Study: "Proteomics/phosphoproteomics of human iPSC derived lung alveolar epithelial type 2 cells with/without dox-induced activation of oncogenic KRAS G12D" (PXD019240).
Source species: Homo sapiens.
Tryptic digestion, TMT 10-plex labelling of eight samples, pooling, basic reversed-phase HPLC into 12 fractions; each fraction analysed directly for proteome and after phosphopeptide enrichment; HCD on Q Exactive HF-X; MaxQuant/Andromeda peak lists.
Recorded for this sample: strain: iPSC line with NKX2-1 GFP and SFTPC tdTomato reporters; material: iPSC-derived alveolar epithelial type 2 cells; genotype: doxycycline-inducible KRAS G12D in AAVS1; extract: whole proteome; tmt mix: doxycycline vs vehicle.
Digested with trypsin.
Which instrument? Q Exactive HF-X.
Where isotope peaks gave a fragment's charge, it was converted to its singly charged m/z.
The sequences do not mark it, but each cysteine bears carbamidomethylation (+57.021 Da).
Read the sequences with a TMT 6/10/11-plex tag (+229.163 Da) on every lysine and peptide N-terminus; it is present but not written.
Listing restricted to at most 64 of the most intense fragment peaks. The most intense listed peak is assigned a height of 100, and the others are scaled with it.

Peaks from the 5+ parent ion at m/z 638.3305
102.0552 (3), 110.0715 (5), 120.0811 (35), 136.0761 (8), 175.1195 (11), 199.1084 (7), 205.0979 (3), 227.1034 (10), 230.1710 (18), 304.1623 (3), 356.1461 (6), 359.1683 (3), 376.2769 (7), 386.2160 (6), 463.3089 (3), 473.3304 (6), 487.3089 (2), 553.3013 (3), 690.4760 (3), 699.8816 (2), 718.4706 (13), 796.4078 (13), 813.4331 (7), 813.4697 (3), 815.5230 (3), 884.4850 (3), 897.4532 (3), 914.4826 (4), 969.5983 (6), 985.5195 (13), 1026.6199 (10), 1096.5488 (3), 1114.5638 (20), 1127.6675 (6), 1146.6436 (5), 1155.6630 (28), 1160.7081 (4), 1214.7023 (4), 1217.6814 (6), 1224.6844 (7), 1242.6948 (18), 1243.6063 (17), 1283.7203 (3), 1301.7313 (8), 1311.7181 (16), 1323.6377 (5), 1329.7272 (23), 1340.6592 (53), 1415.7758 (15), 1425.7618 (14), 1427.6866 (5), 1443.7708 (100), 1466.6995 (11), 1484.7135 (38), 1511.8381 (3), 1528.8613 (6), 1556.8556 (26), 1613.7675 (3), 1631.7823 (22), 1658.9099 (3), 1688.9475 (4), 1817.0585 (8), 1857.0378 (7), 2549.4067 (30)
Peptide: MKPPGGESSNLFGSPEEATPSSRPNR, 0.99
Molecular formula: C130[13C]8H221N37[15N]2O45S
Theoretical neutral mass: 3186.6134 Da
Backbone bonds with an ion: 19 of 25
Precursor neutral mass: 3186.616 Da
Specificity: one end was not made by the enzyme
Peak assignments:
102.0552 3 immonium E
110.0715 5 unknown
120.0811 35 immonium F
136.0761 8 unknown
175.1195 11 y1
199.1084 7 TP internal
205.0979 3 FG internal
227.1034 10 PE internal
230.1710 18 whole tag
304.1623 3 unknown
356.1461 6 PEE internal
359.1683 3 unknown
376.2769 7 unknown
386.2160 6 y3
463.3089 3 unknown
473.3304 6 unknown
487.3089 2 unknown
553.3013 3 unknown
690.4760 3 a2
699.8816 2 unknown
718.4706 13 b2
796.4078 13 y7-NH3
813.4331 7 y7
813.4697 3 unknown
815.5230 3 b3
884.4850 3 unknown
897.4532 3 y8-NH3
914.4826 4 y8
969.5983 6 b5
985.5195 13 y9
1026.6199 10 b6
1096.5488 3 y10-H2O
1114.5638 20 y10
1127.6675 6 a7
1146.6436 5 unknown
1155.6630 28 b7
1160.7081 4 unknown
1214.7023 4 a8
1217.6814 6 unknown
1224.6844 7 b8-H2O
1242.6948 18 b8
1243.6063 17 y11
1283.7203 3 unknown
1301.7313 8 a9
1311.7181 16 b9-H2O
1323.6377 5 unknown
1329.7272 23 b9
1340.6592 53 y12
1415.7758 15 a10
1425.7618 14 b10-H2O
1427.6866 5 y13
1443.7708 100 b10
1466.6995 11 y14-H2O
1484.7135 38 y14
1511.8381 3 unknown
1528.8613 6 a11
1556.8556 26 b11
1613.7675 3 y15-H2O
1631.7823 22 y15
1658.9099 3 unknown
1688.9475 4 unknown
1817.0585 8 unknown
1857.0378 7 unknown
2549.4067 30 unknown